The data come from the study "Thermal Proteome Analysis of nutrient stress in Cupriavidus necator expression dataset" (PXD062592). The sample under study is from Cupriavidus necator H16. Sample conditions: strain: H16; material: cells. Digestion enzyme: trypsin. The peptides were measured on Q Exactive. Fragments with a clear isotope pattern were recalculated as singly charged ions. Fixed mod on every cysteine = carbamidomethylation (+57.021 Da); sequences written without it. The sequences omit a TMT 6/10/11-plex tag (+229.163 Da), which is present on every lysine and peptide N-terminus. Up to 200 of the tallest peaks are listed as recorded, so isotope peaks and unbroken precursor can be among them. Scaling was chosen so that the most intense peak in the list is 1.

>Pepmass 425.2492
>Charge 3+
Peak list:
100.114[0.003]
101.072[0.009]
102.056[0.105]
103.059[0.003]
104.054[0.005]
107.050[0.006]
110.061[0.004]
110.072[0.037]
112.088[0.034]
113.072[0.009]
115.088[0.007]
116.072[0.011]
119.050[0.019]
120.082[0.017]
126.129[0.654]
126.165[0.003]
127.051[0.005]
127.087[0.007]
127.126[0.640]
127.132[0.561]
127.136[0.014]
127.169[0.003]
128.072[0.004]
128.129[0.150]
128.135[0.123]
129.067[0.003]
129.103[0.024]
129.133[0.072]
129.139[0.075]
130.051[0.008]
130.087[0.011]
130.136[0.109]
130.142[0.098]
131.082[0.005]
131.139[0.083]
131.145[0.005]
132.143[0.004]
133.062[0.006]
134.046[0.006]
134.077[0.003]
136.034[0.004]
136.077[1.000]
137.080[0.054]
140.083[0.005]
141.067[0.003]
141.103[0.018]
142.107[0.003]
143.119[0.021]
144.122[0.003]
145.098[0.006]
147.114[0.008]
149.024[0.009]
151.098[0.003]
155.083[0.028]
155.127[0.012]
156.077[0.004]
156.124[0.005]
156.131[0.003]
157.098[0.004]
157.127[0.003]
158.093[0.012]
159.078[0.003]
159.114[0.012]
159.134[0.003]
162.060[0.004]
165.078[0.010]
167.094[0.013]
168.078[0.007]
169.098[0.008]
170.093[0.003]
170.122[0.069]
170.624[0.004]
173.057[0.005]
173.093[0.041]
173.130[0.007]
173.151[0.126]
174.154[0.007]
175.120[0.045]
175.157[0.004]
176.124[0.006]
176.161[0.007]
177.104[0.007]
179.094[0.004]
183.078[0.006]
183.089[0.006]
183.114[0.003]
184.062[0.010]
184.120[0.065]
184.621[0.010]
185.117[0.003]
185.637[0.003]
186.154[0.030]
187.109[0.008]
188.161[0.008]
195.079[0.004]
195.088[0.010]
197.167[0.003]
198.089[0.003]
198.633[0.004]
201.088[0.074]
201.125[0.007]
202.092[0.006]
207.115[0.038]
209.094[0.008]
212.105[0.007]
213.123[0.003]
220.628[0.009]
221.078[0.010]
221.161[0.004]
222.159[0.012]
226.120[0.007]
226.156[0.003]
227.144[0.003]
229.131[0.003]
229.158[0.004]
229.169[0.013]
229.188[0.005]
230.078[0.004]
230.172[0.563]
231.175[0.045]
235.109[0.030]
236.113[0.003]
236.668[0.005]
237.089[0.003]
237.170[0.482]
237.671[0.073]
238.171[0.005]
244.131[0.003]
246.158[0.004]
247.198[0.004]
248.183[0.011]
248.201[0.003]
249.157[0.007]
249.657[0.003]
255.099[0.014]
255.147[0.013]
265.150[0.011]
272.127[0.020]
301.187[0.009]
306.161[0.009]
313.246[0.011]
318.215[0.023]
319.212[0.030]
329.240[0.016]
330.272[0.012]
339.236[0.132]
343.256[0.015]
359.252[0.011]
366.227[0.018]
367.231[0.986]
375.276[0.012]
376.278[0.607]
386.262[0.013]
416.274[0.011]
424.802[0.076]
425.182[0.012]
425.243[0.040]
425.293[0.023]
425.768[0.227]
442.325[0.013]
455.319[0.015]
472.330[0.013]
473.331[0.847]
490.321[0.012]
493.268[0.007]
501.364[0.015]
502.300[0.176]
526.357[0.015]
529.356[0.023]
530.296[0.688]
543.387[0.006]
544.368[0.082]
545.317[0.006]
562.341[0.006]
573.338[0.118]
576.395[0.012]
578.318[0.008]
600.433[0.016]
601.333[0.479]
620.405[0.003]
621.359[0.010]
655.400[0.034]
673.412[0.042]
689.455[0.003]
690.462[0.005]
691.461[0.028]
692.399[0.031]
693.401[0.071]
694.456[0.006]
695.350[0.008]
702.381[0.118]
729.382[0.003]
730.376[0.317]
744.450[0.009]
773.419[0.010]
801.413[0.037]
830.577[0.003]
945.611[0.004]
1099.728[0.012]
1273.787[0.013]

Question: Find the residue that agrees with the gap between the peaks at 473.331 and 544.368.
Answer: The step is 71.037; alanine (A) has residue mass 71.037 and matches it.

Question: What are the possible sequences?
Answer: HYAEAPK
Probability correct: 99%

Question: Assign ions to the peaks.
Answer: Imm-E (102.056) | Imm-E 13C (103.059) | Imm-H (110.072) | tag reporter (126.129) | tag reporter (127.126) | tag reporter (127.132) | tag reporter (127.136) | tag reporter (128.129) | tag reporter (128.135) | tag reporter (129.133) | tag reporter (129.139) | tag reporter (130.136) | tag reporter (130.142) | tag reporter (131.139) | tag reporter (131.145) | tag reporter 13C (132.143) | Imm-Y (136.077) | Imm-Y 13C (137.080) | int(AP-CO) (141.103) | int(AP-CO) 13C (142.107) | int(AP) (169.098) | int(AE-CO) (173.093) | int(AE-H2O) (183.078) | b(1)++ (184.120) | b(1)++ 13C (184.621) | int(AE) (201.088) | int(AE) 13C (202.092) | int(YA-CO) (207.115) | cleaved tag (230.172) | cleaved tag 13C (231.175) | int(YA) (235.109) | int(YA) 13C (236.113) | y(2)++ (237.170) | y(2)++ 13C (237.671) | y(2)++ 13C2 (238.171) | int(AEA) (272.127) | a(1) (339.236) | y(1)-NH3 (359.252) | b(1) (367.231) | y(1) (376.278) | y(2)-H2O (455.319) | y(2) (473.331) | a(2) (502.300) | y(3)-H2O (526.357) | b(2) (530.296) | y(3) (544.368) | a(3) (573.338) | b(3) (601.333) | y(4)-H2O (655.400) | y(4) (673.412) | a(4) (702.381) | b(4) (730.376) | y(5) (744.450) | a(5) (773.419) | b(5) (801.413)